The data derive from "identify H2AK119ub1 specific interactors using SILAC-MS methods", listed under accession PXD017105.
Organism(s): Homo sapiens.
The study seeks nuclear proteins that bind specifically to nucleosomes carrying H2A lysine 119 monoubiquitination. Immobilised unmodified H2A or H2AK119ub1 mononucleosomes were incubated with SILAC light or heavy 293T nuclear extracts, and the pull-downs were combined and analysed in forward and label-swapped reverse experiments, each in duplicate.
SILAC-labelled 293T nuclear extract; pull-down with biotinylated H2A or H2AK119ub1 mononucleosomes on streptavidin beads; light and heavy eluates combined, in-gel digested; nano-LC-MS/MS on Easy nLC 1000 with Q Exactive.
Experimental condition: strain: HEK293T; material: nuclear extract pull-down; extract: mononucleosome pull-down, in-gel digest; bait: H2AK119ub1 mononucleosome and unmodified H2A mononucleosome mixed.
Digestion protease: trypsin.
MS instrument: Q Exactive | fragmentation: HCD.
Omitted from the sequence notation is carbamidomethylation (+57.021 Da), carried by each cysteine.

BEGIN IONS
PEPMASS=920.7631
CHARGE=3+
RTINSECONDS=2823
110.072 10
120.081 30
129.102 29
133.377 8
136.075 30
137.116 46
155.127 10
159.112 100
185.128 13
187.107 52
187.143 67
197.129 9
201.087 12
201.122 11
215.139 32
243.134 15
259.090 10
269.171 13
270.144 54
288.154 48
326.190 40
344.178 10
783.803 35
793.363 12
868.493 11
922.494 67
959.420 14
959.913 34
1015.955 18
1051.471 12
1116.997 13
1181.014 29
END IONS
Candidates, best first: {"SVTLEEAIAEQNESER[+10.0083]CEYSVGNK[+8.0142]": 0.90}
Mods: a heavy SILAC label on R16 and a heavy SILAC label on K24
Formula: C100[13C]12H180N26[15N]6O46S
Monoisotopic mass: 2759.2675 Da
Share of listed intensity explained: 69%
Bond coverage: 8 of 23
Species: Homo sapiens
Neutral mass: 2759.267 Da
Assigned peaks:
imm(Y) 136.075
y_1-H2O 137.116
y_1 155.127
a_2 159.112
internal-AI 185.128
b_2 187.107
internal-TL-CO 187.143
internal-TL-H2O 197.129
internal-EA 201.087
internal-VT 201.122
internal-TL 215.139
internal-LE 243.134
internal-EE 259.090
y_2 269.171
b_3-H2O 270.144
b_3 288.154
y_3 326.190
internal-TLE 344.178
y_16(2+) 959.420
y_17(2+) 1015.955
y_18(2+) 1051.471